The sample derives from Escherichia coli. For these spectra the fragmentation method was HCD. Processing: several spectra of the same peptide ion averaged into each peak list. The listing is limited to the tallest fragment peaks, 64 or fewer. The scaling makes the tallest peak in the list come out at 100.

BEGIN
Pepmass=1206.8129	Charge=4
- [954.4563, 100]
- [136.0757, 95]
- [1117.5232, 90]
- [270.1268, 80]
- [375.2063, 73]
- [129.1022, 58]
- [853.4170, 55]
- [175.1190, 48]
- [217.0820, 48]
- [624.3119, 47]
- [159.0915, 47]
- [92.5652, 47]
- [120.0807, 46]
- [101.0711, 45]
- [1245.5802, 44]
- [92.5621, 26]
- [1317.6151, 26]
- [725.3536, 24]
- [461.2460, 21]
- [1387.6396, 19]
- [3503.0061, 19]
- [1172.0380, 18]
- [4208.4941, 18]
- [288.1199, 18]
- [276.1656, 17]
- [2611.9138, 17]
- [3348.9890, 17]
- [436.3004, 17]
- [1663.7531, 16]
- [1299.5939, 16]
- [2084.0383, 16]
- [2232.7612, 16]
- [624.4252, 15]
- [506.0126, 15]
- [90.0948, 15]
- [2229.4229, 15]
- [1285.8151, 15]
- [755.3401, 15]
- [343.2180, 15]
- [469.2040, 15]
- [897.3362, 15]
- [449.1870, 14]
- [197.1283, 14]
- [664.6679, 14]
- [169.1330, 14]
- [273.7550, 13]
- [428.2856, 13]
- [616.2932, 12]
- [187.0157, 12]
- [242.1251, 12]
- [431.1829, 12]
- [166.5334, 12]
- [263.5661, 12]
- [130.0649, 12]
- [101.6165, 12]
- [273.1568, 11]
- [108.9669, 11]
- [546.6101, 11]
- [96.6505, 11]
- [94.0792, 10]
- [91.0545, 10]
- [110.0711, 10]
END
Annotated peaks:
175.1190: y1
276.1656: y2
461.2460: y4
624.3119: y5
725.3536: y6
853.4170: y7
954.4563: y8
1117.5232: y9
1245.5802: y10
1387.6396: y12
217.0820: b2
288.1199: b3
1172.0380: b23++
1317.6151: b25++
1299.5939: y11-NH3
101.0711: imm Q
136.0757: imm Y
Best hit: TDAQN[+0.9840]TAAYIGN[+0.9840]GDRAETYTGGLKYDANNIYLAAQYTQTYNATR (doubtful, 35%); TDAQNTAAYIGN[+0.9840]GDRAETYTGGLKYDAN[+0.9840]NIYLAAQYTQTYNATR (doubtful, 25%); TDAQNTAAYIGN[+0.9840]GDRAETYTGGLKYDANN[+0.9840]IYLAAQYTQTYNATR (doubtful, 20%)
Positional isomers that this scan does not fully resolve.